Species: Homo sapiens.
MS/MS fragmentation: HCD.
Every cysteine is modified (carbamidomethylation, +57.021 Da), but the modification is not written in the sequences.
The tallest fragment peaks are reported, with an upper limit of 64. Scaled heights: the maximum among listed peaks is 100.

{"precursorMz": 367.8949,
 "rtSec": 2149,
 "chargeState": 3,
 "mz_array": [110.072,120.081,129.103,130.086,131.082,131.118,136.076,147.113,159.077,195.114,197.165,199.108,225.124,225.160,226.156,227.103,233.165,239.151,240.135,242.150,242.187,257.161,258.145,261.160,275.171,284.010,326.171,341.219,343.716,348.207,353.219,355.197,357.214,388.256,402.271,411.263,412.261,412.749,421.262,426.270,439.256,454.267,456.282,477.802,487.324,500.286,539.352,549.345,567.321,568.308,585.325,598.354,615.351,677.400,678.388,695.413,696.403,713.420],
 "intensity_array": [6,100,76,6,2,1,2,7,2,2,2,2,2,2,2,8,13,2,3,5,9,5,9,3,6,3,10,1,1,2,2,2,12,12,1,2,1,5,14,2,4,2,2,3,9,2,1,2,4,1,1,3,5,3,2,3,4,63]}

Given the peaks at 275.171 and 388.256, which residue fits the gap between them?
The observed gap, 113.085, agrees with the residue mass of leucine or isoleucine (L/I), 113.084.

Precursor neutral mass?
The value is 1100.663 Da, the product of (m/z − 1.00728) and 3.

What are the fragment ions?
- 147.11: y1 +K
- 275.17: y2 +Q
- 388.26: y3 +L
- 487.32: y4 +V
- 713.42: y6 +PE
- 357.21: y6 2+
- 421.26: y7 2+ +K
- 477.80: y8 2+ +L
- 261.16: b2 +FL
- 615.35: b5 +KPE
- 129.10: y1-H2O
- 130.09: y1-NH3
- 257.16: y2-H2O
- 258.15: y2-NH3
- 598.35: y5-H2O
- 695.41: y6-H2O
- 348.21: y6-H2O 2+
- 412.75: y7-NH3 2+
- 696.40: b6-H2O
- 233.17: a2
- 199.11: int(PE-CO)
- 226.16: int(KP)
- 227.10: int(PE)
- 242.15: int(LQ)
- 242.19: int(LK)
- 326.17: int(PEV)
- 341.22: int(VLQ)
- 355.20: int(KPE)
- 439.26: int(PEVL)
- 454.27: int(KPEV)
- 120.08: imm(F)

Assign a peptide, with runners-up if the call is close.
FLKPEVLQK - 0.99

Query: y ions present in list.
y1, y2, y3, y4, y6, y7 and y8.